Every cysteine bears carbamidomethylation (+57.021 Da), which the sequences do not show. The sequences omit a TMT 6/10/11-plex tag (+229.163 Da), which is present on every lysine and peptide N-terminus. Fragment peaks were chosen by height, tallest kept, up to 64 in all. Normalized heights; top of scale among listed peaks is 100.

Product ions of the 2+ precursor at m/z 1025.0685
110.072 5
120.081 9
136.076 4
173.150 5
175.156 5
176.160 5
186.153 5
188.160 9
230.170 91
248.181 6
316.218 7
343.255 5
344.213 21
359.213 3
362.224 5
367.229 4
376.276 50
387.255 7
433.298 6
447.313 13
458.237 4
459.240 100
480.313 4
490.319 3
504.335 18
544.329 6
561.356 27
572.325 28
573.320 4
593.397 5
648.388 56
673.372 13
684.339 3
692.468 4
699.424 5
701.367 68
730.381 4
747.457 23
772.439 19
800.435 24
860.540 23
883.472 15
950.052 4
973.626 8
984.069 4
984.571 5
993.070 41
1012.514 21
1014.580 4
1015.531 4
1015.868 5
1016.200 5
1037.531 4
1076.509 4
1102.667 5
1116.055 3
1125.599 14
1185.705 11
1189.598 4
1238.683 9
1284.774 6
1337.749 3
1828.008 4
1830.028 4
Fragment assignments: [(459.240, "b2+"), (230.170, "whole tag"), (701.367, "b4+"), (648.388, "y5+"), (376.276, "y1+"), (993.070, "precursor-CH4SO++"), (572.325, "b3+"), (561.356, "y4+"), (800.435, "b5+"), (860.540, "y7+"), (747.457, "y6+"), (344.213, "b1+"), (1012.514, "b7-CH4SO+"), (772.439, "a5+"), (504.335, "y3+"), (883.472, "b6-CH4SO+"), (1125.599, "b8-CH4SO+"), (673.372, "a4+"), (447.313, "y2+"), (1185.705, "y10-CH4SO+"), (1238.683, "b9-CH4SO+"), (973.626, "y8+"), (316.218, "a1+"), (1284.774, "y11-CH4SO+"), (544.329, "a3+"), (1102.667, "y9+"), (1189.598, "b8+"), (1076.509, "b7+"), (684.339, "b4-NH3+"), (1337.749, "b10-CH4SO+")]
Match: NDLEVM[+15.9949]EILVSGGAK
Estimated probability: 99%
Calculated monoisotopic mass: 2048.1229 Da; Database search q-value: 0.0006

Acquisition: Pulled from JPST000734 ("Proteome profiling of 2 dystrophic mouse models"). Taxon: Mus musculus. The proteins underwent trypsin digestion. The spectra come from Q Exactive, and fragmentation was by HCD.